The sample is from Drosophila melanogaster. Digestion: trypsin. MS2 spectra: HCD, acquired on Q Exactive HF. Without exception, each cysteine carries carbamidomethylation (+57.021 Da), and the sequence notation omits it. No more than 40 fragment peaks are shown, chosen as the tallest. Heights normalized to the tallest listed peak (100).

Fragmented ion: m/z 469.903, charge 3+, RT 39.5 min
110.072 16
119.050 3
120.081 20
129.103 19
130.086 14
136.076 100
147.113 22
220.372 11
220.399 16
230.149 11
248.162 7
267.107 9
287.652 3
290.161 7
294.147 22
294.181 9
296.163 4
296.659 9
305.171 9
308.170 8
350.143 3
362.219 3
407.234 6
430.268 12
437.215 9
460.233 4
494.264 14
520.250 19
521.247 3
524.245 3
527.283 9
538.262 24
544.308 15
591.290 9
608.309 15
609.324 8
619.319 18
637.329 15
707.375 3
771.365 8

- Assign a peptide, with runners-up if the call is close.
  GIHETVYNSIM(+15.99)K 99%

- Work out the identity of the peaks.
  147.113 (y1) | 294.147 (y2) | 407.234 (y3) | 494.264 (y4) | 608.309 (y5) | 771.365 (y6) | 308.170 (b3) | 437.215 (b4) | 538.262 (b5) | 637.329 (b6) | 129.103 (y1-H2O) | 130.086 (y1-NH3) | 230.149 (y2-CH4SO) | 430.268 (y4-CH4SO) | 544.308 (y5-CH4SO) | 591.290 (y5-NH3) | 707.375 (y6-CH4SO) | 290.161 (b3-H2O) | 520.250 (b5-H2O) | 619.319 (b6-H2O) | 267.107 (int. HE) | 110.072 (immonium H) | 136.076 (immonium Y)